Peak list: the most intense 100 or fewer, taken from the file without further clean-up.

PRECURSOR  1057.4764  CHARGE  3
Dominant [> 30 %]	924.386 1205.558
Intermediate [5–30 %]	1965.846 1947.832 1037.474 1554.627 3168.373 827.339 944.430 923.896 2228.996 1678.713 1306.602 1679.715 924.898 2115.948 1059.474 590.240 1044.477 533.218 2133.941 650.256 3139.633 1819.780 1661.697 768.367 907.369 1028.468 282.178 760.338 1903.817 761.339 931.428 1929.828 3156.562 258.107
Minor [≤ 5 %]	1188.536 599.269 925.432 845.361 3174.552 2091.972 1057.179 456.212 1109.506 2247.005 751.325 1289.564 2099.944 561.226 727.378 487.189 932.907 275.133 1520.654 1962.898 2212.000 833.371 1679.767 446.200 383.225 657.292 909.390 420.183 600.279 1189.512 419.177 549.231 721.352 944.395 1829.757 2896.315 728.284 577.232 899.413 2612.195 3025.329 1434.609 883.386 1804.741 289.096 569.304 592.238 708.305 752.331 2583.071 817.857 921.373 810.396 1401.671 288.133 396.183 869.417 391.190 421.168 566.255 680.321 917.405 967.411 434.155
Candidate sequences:
#1 GMVMNGPGTVTC[Carbamidomethyl]SLDGTWTPALPTC[Carbamidomethyl]QYQQ [99%]
Modified residues: carbamidomethylation on C12 and carbamidomethylation on C25; Monoisotopic mass: 3169.3977 Da; Precursor mass error: +3.0 ppm; Measured neutral mass: 3169.407 Da; Residues the ladder does not order: G1-V3, P7-T9, T11-D15, G16-T17, P20-A21, T24-C25, Q26-Y27
Peak labels: 258.11 y2-17; 275.13 y2; 282.18 PAL internal; 288.13 b3; 289.10 C[Carbamidomethyl]Q internal; 383.23 TPAL internal; 419.18 b4; 421.17 y3-17; 446.20 GTWT internal; 533.22 b5; 549.23 y4-17; 566.26 y4; 590.24 b6; 650.26 PTC[Carbamidomethyl]QY internal; 827.34 y6; 845.36 b9; 907.37 y7-17; 924.39 y7; 944.43 b10; 1028.47 b11-17; 1037.47 y8; 1188.54 y10-17; 1205.56 y10; 1289.56 y11-17; 1306.60 y11; 1520.65 b15; 1661.70 b17-17; 1678.71 b17; 1679.72 b17 isotope; 1947.83 b19-18; 1965.85 b19; 2115.95 b21-18; 2133.94 b21; 2229.00 b22-18; 2247.01 b22; 2896.32 b27

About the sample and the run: Protein digestion was performed with trypsin. Which instrument? timsTOF Pro.